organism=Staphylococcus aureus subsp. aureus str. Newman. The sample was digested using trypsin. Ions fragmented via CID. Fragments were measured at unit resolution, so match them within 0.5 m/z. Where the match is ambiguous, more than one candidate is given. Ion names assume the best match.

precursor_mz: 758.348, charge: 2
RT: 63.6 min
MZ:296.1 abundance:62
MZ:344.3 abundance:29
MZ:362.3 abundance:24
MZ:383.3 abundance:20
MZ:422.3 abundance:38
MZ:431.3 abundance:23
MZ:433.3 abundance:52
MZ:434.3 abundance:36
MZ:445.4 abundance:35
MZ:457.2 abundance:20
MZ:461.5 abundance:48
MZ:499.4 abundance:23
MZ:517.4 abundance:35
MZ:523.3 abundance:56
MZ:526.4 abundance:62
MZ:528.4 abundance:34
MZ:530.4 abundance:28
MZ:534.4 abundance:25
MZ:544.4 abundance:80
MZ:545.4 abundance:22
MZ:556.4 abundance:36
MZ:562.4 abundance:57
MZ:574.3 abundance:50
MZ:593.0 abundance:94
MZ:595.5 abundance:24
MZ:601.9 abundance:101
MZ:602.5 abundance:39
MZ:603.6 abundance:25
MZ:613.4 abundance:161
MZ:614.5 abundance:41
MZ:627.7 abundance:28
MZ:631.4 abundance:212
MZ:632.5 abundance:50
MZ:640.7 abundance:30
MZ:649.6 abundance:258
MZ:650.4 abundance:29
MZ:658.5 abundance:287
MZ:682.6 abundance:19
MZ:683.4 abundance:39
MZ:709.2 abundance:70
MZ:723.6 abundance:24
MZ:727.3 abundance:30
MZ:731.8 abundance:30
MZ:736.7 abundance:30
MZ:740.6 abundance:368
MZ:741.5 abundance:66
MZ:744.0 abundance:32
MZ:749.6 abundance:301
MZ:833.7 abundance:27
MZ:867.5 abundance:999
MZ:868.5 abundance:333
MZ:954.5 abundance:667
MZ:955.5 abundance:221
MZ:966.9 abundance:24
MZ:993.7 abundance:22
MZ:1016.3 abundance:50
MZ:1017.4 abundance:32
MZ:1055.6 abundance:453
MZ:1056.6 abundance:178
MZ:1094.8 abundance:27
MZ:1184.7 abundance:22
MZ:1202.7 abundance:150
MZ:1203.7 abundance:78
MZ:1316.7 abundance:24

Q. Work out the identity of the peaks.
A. y3+ +SC[+57.0215]R at 422.3, y4+ +T at 523.3, y5+ +C[+57.0215] at 683.4, y7+ +PS at 867.5, y8+ +S at 954.5, y9+ +T at 1055.6, y9++ at 528.4, y10+ +F at 1202.7, y10++ at 601.9, y11++ +L at 658.5, b4+ at 461.5, b5+ +T at 562.4, b6+ +S at 649.6, b8+ +PS at 833.7, b9+ +C[+57.0215] at 993.7, y10-H2O+ at 1184.7, y10-H2O++ at 593.0, b5-H2O+ at 544.4, b6-H2O+ at 631.4, a4+ at 433.3, a5+ at 534.4, parent-H2O++ at 749.6, b6-H2O+ 13C at 632.5, b6+ 13C at 650.4, y7+ 13C at 868.5, y8+ 13C at 955.5, y9+ 13C at 1056.6, y10+ 13C at 1203.7

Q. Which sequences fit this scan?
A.
1. VTLFTSPSC[+57.0215]TSC[+57.0215]R [99%]